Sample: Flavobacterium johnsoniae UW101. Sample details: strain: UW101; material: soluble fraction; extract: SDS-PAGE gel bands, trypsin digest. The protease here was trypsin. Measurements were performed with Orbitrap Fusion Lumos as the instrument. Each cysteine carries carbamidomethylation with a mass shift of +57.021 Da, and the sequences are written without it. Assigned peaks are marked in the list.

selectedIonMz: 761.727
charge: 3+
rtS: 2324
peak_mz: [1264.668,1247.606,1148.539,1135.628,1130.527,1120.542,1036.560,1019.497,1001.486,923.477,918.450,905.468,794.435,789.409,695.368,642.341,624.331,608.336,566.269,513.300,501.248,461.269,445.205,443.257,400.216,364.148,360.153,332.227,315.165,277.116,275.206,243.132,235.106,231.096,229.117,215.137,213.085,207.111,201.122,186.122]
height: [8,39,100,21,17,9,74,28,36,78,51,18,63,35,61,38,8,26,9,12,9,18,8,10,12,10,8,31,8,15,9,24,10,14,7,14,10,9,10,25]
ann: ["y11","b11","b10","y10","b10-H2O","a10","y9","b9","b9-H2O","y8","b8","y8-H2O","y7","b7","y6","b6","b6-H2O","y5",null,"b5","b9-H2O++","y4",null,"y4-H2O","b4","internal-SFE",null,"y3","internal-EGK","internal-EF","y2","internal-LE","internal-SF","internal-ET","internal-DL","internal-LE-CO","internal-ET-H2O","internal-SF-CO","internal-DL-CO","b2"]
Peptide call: KGVDLEFETEVLEVSFEGKK, secure, 99%
Mods: none; Formula: C103H163N23O35; Share of listed intensity explained: 98%; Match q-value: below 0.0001; Source protein: Tryptophan halogenase (Fjoh_1110, A5FKY4); Order not fixed by the main ion series: K1-G2, V3-D4